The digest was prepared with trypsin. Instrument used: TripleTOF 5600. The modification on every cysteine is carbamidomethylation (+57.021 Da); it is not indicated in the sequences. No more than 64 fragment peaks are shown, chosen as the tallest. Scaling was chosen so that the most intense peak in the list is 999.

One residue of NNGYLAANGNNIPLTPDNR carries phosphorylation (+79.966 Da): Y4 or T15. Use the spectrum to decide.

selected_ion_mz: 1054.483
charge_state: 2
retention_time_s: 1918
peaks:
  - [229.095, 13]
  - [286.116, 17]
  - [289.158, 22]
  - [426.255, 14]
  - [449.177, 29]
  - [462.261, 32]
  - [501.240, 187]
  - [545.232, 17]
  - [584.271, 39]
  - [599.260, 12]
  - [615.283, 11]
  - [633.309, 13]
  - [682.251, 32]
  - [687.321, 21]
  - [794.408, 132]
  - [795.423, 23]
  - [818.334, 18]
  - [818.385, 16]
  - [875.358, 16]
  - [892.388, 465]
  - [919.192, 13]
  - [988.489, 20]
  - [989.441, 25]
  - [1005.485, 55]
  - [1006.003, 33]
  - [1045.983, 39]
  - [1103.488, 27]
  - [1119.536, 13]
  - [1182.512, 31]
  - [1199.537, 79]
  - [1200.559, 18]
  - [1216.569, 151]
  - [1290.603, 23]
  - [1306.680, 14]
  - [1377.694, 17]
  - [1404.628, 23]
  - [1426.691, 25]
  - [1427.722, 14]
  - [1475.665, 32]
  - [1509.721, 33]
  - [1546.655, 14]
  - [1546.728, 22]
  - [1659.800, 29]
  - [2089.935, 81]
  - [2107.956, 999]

Answer: T15 (NNGYLAANGNNIPLT[+79.9663]PDNR). Checked against y7 at 892.388, b12 at 1216.569 and y13 at 1475.665: T15 fits, no fit for Y4.

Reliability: 0.99
What each peak is:
prec: 2107.956
y7: 892.388
y4: 501.240
b12: 1216.569
y7-H3PO4: 794.408
b12-NH3: 1199.537
y8: 1005.485
prec-NH3^2+: 1045.983
y5-H3PO4: 584.271
b15-H3PO4: 1509.721
y13: 1475.665
y5: 682.251
y15: 1659.800
b4: 449.177
b11: 1103.488
b10: 989.441
b14: 1426.691
y11: 1290.603
y12: 1404.628
y2: 289.158
y14: 1546.728
b7-NH3: 687.321
b3: 286.116
b5-NH3: 545.232
y13-H3PO4: 1377.694
b8: 818.385
y7-NH3: 875.358
b6: 633.309
y9: 1119.536
b2: 229.095
b6-H2O: 615.283